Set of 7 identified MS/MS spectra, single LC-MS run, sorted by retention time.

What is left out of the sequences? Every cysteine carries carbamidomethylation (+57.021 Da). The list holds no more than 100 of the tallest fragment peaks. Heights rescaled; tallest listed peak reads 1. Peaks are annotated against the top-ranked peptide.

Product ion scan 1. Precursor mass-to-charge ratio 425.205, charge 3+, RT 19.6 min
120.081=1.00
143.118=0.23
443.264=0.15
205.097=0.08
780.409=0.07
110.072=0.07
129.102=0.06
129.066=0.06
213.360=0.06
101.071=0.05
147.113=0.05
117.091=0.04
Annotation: 147.113 = y1 | 443.264 = y4 | 780.409 = y7 | 205.097 = b2 | 129.102 = y1-H2O | 129.066 = internal GA | 101.071 = Imm-Q | 110.072 = Imm-H | 120.081 = Imm-F
Proposed peptide: FGAAM(ox)AEHPQAK
Confidence: 90%

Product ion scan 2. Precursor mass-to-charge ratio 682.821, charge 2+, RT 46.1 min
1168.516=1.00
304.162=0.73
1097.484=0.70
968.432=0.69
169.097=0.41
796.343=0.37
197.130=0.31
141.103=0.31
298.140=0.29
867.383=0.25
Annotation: 304.162 = y2 | 796.343 = y6 | 867.383 = y7 | 968.432 = y8 | 1097.484 = y9 | 1168.516 = y10 | 197.130 = b2 | 141.103 = internal PA-CO | 169.097 = internal PA | 298.140 = internal PAE
Proposed peptide: VPAETAFETDER
Confidence: 99%

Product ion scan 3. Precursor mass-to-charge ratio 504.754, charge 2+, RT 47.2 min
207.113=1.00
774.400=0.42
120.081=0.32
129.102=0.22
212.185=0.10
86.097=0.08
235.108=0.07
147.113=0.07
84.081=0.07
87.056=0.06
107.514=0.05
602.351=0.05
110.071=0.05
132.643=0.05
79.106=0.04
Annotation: 147.113 = y1 | 602.351 = y5 | 774.400 = y7 | 235.108 = b2 | 129.102 = y1-H2O | 207.113 = a2 | 84.081 = Imm-K-NH3 | 86.097 = Imm-L/I | 87.056 = Imm-N | 120.081 = Imm-F
Proposed peptide: SFGDNEVLK
Confidence: 90%

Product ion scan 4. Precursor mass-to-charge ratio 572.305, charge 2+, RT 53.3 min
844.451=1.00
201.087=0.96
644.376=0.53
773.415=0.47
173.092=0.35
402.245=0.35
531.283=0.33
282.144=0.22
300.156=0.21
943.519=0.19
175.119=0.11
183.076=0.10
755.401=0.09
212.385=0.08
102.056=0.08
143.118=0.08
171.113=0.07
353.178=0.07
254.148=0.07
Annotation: 175.119 = y1 | 402.245 = y4 | 531.283 = y5 | 644.376 = y6 | 773.415 = y7 | 844.451 = y8 | 943.519 = y9 | 201.087 = b2 | 300.156 = b3 | 755.401 = y7-H2O | 183.076 = b2-H2O | 282.144 = b3-H2O | 353.178 = b4-H2O | 102.056 = a1 | 173.092 = a2 | 143.118 = internal AV-CO | 171.113 = internal AV
Proposed peptide: EAVAELEAGVR
Confidence: 99%

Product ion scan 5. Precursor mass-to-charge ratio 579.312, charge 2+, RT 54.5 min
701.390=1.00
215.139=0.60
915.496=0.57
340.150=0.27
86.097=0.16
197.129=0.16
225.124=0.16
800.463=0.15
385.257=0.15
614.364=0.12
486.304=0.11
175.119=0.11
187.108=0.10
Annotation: 175.119 = y1 | 385.257 = y3 | 486.304 = y4 | 614.364 = y5 | 701.390 = y6 | 800.463 = y7 | 915.496 = y8 | 225.124 = b2-H2O | 340.150 = b3-H2O | 215.139 = a2 | 187.108 = internal VS | 86.097 = Imm-L/I
Proposed peptide: ELDVSQTPLR
Confidence: 99%

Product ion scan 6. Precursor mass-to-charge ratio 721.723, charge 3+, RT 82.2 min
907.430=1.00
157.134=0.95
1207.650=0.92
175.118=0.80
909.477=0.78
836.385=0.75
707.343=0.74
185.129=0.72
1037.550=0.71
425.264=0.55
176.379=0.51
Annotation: 175.118 = y1 | 425.264 = y3 | 909.477 = y7 | 1037.550 = y8 | 1207.650 = y10 | 185.129 = b2 | 157.134 = a2
Proposed peptide: IASGQSLADLGLQQENLHLR
Confidence: 90%

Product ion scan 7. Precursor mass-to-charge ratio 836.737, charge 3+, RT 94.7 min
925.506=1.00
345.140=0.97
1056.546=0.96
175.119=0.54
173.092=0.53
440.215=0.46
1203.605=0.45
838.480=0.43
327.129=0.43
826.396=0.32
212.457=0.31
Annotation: 175.119 = y1 | 838.480 = y7 | 925.506 = y8 | 1056.546 = y9 | 1203.605 = y10 | 173.092 = b2 | 345.140 = b4 | 327.129 = b4-H2O | 440.215 = b5-H2O
Proposed peptide: TAGDLVEATSDTGSFMSFSSTLKR
Confidence: 90%

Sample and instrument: The specimen is from Microbacterium sp. Sample conditions: strain: Viu2A. Protease for the digest: trypsin. The mass spectrometer was Q Exactive HF.